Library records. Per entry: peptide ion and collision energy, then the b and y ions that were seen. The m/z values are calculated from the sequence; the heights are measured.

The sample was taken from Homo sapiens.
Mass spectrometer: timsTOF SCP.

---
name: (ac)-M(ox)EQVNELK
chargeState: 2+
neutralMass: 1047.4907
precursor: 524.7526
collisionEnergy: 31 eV
mz_values: [260.197,389.239,447.154,503.282,546.223,602.351,730.409,789.308,859.452]
intensity_values: [701,576,353,527,527,587,1000,478,837]
ion: ["y2","y3","b3","y4","b4","y5","y6","b6","y7"]

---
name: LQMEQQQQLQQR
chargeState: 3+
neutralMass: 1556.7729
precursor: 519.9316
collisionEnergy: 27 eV
mz_values: [303.178,373.190,400.722,431.236,502.233,528.781,544.320,630.292,672.379,758.350,800.437,886.409,928.496,1014.467]
intensity_values: [548,467,412,658,402,794,1000,432,548,367,422,206,131,261]
ion: ["y2","b3","y6^2","y3","b4","y8^2","y4","b5","y5","b6","y6","b7","y7","b8"]

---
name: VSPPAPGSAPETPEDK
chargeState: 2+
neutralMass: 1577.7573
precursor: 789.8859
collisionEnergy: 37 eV
mz_values: [381.213,452.250,488.235,549.303,815.378,886.415,973.447,1127.521,1295.611]
intensity_values: [1000,710,880,970,880,850,640,600,290]
ion: ["b4","b5","y4","b6","y7","y8","y9","y11","y13"]

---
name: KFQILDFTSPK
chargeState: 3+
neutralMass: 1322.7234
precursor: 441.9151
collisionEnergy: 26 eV
mz_values: [331.198,404.216,404.229,432.245,517.313,579.314,630.397,694.341,745.424,807.425]
intensity_values: [938,1000,491,719,825,562,667,947,509,597]
ion: ["y3","y7^2","b3","y4","b4","y5","b5","y6","b6","y7"]

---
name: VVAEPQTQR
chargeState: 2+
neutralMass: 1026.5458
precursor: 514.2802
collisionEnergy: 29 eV
mz_values: [270.181,404.225,532.284,629.337,758.379,829.416]
intensity_values: [574,206,297,1000,239,910]
ion: ["b3","y3","y4","y5","y6","y7"]

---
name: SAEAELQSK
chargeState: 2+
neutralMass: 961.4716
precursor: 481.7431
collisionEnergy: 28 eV
mz_values: [288.119,362.203,475.287,488.199,601.283,604.330,675.367,804.410,875.447]
intensity_values: [281,374,1000,168,382,500,534,378,269]
ion: ["b3","y3","y4","b5","b6","y5","y6","y7","y8"]

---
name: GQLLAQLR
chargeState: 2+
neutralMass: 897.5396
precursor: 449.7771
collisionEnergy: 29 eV
mz_values: [288.203,299.171,412.255,416.262,487.299,600.383,713.467]
intensity_values: [47,344,538,509,1000,783,245]
ion: ["y2","b3","b4","y3","y4","y5","y6"]

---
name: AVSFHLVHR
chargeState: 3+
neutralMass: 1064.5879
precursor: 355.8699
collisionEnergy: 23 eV
mz_values: [312.178,328.182,331.198,411.246,448.248,497.783,524.330,661.389,808.458,895.490]
intensity_values: [494,659,59,571,824,641,894,1000,335,429]
ion: ["y2","b6^2","y5^2","y3","y7^2","y8^2","y4","y5","y6","y7"]

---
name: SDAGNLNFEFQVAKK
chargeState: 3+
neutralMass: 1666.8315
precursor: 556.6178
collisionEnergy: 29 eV
mz_values: [331.125,445.168,573.372,720.440,733.394,849.483]
intensity_values: [890,1000,480,680,540,410]
ion: ["b4","b5","y5","y6","y13^2","y7"]

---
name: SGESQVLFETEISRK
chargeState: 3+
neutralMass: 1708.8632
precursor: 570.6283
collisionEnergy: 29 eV
mz_values: [274.103,303.214,390.246,431.735,489.194,503.330,505.269,561.811,588.262,611.346,632.373,675.375,701.346,718.891,733.420,783.412,811.923,848.415,862.463,1009.531]
intensity_values: [500,468,404,477,440,330,482,583,138,1000,261,367,339,596,445,550,537,92,261,220]
ion: ["b3","y2","y3","y7^2","b5","y4","y8^2","y9^2","b6","y10^2","y5","y11^2","b7","y12^2","y6","y13^2","y14^2","b8","y7","y8"]